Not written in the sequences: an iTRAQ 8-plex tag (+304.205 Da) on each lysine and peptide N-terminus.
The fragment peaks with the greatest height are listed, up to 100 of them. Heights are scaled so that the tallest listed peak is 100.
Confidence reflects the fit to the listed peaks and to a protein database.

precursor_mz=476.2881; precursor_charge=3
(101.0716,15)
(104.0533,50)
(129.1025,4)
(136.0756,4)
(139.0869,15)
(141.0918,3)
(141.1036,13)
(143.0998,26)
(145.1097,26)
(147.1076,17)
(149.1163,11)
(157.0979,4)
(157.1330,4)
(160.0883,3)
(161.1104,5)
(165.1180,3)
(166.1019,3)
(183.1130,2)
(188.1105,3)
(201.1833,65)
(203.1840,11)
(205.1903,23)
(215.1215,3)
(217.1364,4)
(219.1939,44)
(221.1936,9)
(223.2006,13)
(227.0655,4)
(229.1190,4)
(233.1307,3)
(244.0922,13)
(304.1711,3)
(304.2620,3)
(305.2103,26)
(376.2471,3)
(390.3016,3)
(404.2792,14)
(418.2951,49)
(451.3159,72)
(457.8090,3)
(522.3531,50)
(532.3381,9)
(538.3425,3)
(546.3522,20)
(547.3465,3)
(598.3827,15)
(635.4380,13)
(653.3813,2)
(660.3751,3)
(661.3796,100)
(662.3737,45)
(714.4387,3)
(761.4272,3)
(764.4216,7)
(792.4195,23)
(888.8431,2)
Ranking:
- LQDMLAK, 99%
Chemical formula: C49[13C]14H111N15[15N]2O17S | Calculated monoisotopic mass: 1425.8475 Da | Error: -3.5 ppm | Intensity explained: 50% | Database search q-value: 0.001 | Stretches of unproven order: none
Explained peaks: 101.0716: Imm-Q, 104.0533: Imm-M, 244.0922: QD internal, 305.2103: tag ion, 390.3016: a1, 418.2951: b1, 451.3159: y1, 522.3531: y2, 546.3522: b2, 635.4380: y3, 661.3796: b3, 764.4216: a4, 792.4195: b4

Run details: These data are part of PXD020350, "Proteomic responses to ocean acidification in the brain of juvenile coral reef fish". The sample comes from Acanthochromis polyacanthus. Proteins were cut into peptides with trypsin. Instrument used: Q Exactive HF.